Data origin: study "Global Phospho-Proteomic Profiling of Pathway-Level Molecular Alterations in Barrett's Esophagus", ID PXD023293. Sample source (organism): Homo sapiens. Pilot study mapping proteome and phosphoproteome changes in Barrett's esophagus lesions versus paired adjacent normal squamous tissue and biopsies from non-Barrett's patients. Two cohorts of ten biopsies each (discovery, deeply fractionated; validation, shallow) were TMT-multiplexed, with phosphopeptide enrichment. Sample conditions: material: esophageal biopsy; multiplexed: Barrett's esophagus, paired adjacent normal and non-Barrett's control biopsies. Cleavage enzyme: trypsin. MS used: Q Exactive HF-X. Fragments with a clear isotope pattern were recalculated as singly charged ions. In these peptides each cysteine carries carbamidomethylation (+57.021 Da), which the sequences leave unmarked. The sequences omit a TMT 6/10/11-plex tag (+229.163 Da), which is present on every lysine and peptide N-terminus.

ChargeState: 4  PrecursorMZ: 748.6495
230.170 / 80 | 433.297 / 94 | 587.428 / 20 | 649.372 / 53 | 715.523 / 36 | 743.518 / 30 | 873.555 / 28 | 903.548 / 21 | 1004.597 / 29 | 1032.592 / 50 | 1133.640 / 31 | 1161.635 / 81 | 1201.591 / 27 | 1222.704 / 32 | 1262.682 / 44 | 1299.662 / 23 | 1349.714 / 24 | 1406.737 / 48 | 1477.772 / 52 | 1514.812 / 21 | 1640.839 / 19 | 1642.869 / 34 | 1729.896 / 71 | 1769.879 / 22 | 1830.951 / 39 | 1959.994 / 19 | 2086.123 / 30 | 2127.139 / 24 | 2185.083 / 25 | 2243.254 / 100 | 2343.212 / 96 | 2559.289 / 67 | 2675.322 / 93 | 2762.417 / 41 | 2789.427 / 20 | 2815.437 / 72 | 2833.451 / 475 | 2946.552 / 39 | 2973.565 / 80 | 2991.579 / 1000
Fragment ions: 433.297 -> y2 +GK, 649.372 -> y4 +TD, 1222.704 -> y7 +KTD, 1514.812 -> y9 +YE, 1642.869 -> y11 +GA, 1729.896 -> y12 +S, 1830.951 -> y13 +T, 1959.994 -> y14 +E, 587.428 -> b1 +K, 743.518 -> b3 +GV, 903.548 -> b4 +C, 1032.592 -> b5 +E, 1161.635 -> b6 +E, 1262.682 -> b7 +T, 1349.714 -> b8 +S, 1406.737 -> b9 +G, 1477.772 -> b10 +A, 1640.839 -> b11 +Y, 1769.879 -> b12 +E, 2127.139 -> b13 +K, 2343.212 -> b15 +TD, 2559.289 -> b17 +TD, 1299.662 -> b18-H2O++, 715.523 -> a3, 1004.597 -> a5, 1133.640 -> a6, 2991.579 -> p, 230.170 -> whole tag
Best candidate: KGVCEETSGAYEKTDTDGK
Estimated confidence: 0.99
Molecular formula: C116[13C]16H215N27[15N]4O44S
Mass error: +0.4 ppm
Explained intensity: 68%
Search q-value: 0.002
Protein: Protein AMBP (AMBP, P02760)
Location: 88-106
Order not shown by the fragments: G2-V3, T14-D15, T16-D17, G18-K19